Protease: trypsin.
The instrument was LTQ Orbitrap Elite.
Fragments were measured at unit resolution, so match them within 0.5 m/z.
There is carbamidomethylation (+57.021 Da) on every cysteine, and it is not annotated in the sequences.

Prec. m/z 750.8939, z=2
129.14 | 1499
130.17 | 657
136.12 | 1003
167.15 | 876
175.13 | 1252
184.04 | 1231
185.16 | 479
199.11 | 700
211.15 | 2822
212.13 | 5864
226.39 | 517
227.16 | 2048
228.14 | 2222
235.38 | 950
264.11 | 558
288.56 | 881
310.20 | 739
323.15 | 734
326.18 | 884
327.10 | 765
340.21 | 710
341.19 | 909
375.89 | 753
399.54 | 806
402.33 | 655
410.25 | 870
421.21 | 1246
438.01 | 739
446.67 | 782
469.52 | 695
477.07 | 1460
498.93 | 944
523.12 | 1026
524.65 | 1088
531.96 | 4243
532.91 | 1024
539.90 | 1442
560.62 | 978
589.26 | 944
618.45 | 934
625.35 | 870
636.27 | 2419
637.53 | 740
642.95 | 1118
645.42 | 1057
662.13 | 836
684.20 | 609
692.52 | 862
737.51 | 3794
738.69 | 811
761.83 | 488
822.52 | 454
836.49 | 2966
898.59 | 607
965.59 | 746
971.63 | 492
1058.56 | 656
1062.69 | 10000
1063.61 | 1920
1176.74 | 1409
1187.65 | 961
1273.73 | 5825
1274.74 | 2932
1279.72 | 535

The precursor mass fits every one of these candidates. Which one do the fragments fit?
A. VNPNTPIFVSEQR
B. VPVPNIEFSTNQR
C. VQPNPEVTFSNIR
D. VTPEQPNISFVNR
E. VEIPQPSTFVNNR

(C)

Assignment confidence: 99%
Peak labels:
m/z 175.13: y1
m/z 402.33: y3
m/z 636.27: y5
m/z 737.51: y6
m/z 836.49: y7
m/z 965.59: y8
m/z 1062.69: y9
m/z 531.96: y9++
m/z 1176.74: y10
m/z 1273.73: y11
m/z 228.14: b2
m/z 618.45: y5-H2O
m/z 692.52: y12-H2O++
m/z 211.15: b2-NH3
m/z 421.21: b4-H2O
m/z 738.69: y6 iso1
m/z 1063.61: y9 iso1
m/z 1274.74: y11 iso1